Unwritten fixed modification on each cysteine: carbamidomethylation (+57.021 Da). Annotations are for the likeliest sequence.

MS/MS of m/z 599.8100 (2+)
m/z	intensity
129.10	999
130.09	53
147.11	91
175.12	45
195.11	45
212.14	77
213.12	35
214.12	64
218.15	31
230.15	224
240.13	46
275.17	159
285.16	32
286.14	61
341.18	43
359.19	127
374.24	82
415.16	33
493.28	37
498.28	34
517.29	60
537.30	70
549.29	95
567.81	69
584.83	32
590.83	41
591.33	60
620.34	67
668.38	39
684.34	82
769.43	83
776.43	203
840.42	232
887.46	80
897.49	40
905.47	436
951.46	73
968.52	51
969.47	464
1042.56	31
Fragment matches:
ion	m/z
y1 +K	147.11
y2 +A	218.15
y3 +G	275.17
y4 +V	374.24
y5 +Y	537.30
y6 +M[Oxidation]	684.34
y8 +GV	840.42
y9 +E	969.47
y10^2 +K	549.29
b2 +TK	230.15
b3 +E	359.19
y1-18	129.10
y1-17	130.09
y6-64	620.34
y8-64	776.43
y9-64	905.47
y9-18	951.46
y10-64^2	517.29
b2-18	212.14
b2-17	213.12
b3-18	341.18
prec-64^2	567.81
int(EGV)	286.14
Match: TKEGVM[Oxidation]YVGAK
Confidence: high, 99%
Mods: oxidation on M6
Molecular formula: C52H87N13O17S
Theoretical neutral mass: 1197.6064 Da
Error: -0.8 ppm
Share of listed intensity explained: 83%
Bond coverage: 9 of 10
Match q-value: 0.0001
Protein: Gamma-synuclein (SNCG, O76070)
Residues: 33-43

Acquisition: Material from Homo sapiens was analysed. Sample details: material: right atrium biopsy; clinical group: mitral valve regurgitation; fraction: 3. Digestion: trypsin. Acquisition details: instrument Q Exactive, fragmentation HCD.